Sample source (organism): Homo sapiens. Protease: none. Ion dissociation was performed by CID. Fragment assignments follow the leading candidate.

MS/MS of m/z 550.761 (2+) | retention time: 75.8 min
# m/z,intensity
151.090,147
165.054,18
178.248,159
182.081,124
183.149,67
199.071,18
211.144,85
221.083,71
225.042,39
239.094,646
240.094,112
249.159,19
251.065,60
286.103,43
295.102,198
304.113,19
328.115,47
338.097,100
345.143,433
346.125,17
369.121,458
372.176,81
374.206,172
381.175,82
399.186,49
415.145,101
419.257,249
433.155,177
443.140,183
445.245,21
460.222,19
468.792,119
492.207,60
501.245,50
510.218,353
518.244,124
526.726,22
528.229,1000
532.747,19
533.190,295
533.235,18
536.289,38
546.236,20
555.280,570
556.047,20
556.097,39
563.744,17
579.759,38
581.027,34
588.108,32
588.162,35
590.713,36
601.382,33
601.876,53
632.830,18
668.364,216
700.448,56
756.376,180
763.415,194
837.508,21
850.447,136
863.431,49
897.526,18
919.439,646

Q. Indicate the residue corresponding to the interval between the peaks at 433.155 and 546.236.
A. The difference is 113.081, which corresponds to leucine or isoleucine (L/I), residue mass 113.084.

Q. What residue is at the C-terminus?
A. Tyrosine, written Y.

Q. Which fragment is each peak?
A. y(1) = 182.081, internal LP-28 = 183.149, internal LP = 211.144, b(3)-18 = 286.103, b(3) = 304.113, internal SEE-18 = 328.115, y(2) = 345.143, internal SEE = 346.125, internal EEL = 372.176, internal PLY = 374.206, b(4)-18 = 415.145, b(4) = 433.155, a(5) = 518.244, b(5)-18 = 528.229, b(5) = 546.236, y(4) = 555.280, y(5) = 668.364, b(7) = 756.376, b(8) = 919.439

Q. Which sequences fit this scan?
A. SSEELPLYY
Certainty: high, 99%
Competing matches: none close

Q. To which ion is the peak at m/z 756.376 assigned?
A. The peak at m/z 756.376 comes from b(7), that is, the first 7 residues (SSEELPL), charge 1+.